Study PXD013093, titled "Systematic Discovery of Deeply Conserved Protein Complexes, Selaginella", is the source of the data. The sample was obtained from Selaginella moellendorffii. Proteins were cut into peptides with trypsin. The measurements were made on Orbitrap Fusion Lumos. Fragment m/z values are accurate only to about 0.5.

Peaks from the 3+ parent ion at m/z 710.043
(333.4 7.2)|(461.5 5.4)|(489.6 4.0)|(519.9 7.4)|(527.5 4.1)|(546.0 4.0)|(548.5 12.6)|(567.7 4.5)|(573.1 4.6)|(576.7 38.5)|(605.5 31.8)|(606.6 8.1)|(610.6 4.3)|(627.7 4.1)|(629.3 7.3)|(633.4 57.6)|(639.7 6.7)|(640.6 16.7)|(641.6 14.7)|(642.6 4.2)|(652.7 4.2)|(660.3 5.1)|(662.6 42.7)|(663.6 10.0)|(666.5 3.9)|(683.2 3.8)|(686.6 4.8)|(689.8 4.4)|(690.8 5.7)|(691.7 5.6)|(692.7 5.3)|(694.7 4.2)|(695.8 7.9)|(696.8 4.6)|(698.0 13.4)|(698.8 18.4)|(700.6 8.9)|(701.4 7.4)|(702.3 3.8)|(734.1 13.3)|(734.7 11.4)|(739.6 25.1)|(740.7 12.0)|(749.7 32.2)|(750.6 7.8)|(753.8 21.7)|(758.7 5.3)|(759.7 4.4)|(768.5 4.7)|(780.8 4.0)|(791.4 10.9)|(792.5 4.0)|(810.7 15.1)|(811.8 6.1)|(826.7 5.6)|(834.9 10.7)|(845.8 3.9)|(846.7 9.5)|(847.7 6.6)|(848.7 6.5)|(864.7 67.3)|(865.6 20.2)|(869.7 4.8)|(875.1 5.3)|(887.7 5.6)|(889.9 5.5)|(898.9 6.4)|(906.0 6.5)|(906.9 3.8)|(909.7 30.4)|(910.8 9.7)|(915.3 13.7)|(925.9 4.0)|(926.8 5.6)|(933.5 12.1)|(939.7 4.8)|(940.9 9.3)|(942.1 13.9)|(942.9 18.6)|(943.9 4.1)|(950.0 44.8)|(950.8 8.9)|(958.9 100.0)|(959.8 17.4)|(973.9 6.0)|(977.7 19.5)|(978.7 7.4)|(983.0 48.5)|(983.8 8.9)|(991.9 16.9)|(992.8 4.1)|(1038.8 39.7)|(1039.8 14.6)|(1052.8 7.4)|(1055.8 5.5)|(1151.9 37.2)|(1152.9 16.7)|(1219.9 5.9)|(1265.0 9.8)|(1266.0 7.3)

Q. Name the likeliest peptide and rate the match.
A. IVSPNEVAVELIDSGGSQSVK
Reliability: firm
Next best: n/a

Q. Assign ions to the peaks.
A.
333.4  y3
461.5  y4
489.6  y10++
548.5  y5
576.7  b11++
605.5  y6
606.6  y6 isotope
610.6  y12++
640.6  b6
662.6  y7
663.6  y7 isotope
695.8  y14++
734.1  b14++
739.6  b7
740.7  b7 isotope
749.7  y8
750.6  y8 isotope
753.8  b15-H2O++
791.4  b16++
810.7  b8
811.8  b8 isotope
834.9  b17++
846.7  y9-H2O
864.7  y9
865.6  y9 isotope
909.7  b9
910.8  b9 isotope
915.3  y18++
942.1  b19++
958.9  y19++
977.7  y10
978.7  y10 isotope
991.9  b20++
1038.8  b10
1039.8  b10 isotope
1151.9  b11
1152.9  b11 isotope
1219.9  y12
1265.0  b12
1266.0  b12 isotope

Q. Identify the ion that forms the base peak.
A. m/z 958.9 is assigned as y19++, that is, the last 19 residues (SPNEVAVELIDSGGSQSVK), charge 2+.

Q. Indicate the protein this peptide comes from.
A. Dihydrolipoyl dehydrogenase (SELMODRAFT_445122, D8SFW3), residues 159 to 179.